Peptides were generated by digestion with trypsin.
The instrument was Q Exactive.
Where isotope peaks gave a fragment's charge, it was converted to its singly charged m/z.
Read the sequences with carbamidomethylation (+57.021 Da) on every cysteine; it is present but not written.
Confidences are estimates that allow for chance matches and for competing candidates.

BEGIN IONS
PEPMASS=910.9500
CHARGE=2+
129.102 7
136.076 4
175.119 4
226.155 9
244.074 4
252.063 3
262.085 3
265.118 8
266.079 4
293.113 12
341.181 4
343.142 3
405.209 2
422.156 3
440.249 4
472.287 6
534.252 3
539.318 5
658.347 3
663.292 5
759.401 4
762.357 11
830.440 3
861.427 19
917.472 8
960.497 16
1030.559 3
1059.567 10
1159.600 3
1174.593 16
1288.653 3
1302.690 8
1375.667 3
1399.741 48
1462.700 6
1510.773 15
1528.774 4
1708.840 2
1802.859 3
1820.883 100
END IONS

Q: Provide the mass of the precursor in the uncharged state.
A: The neutral mass is 1819.885 Da, from (m/z − 1.00728) × 2.

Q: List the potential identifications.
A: YEEPKDVVVVEETER
Estimated probability: 0.99
Other possibilities: none close

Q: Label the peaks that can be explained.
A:
136.076 → Y immonium
175.119 → y1
226.155 → int(PK)
265.118 → a2
293.113 → b2
341.181 → int(PKD)
405.209 → y3
422.156 → b3
440.249 → int(PKDV)
534.252 → y4
539.318 → int(PKDVV)
663.292 → y5
762.357 → y6
861.427 → y7
960.497 → y8
1059.567 → y9
1174.593 → y10
1302.690 → y11
1399.741 → y12
1510.773 → y13-H2O
1528.774 → y13
1820.883 → precursor

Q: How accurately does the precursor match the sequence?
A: The error is +0.8 ppm, given a calculated m/z of 910.9493.

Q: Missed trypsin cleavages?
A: The peptide has 1, after K5.

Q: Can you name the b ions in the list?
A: b2 and b3.

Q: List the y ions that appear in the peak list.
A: y1, y3, y4, y5, y6, y7, y8, y9, y10, y11, y12 and y13.